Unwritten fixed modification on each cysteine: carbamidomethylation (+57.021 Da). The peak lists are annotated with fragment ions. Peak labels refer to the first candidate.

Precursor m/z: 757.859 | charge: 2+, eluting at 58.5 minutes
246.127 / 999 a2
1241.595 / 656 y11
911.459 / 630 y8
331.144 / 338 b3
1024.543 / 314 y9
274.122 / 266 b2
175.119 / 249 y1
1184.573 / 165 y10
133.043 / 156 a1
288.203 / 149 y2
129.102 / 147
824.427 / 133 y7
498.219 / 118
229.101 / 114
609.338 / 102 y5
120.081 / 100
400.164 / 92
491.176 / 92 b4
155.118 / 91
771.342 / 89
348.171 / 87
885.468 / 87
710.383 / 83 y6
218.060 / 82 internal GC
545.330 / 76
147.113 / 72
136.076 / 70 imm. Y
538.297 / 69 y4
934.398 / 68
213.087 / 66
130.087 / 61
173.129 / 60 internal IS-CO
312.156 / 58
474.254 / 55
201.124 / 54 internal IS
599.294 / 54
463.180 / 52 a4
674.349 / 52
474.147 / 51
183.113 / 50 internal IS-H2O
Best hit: CLGCISNTASYLR [very high]
Molecular formula: C62H103N19O21S2 | Explained intensity: 76% | Bonds covered: 10 of 12

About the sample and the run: Species sampled: Homo sapiens. Conditions of this sample: clinical group: histologically normal; time: adult; material: frontal cortex; extract: SDS-PAGE gel protein fractionation; method: gel fractionation, LTQ Orbitrap Elite; fraction: 09. Fragmentation technique: HCD.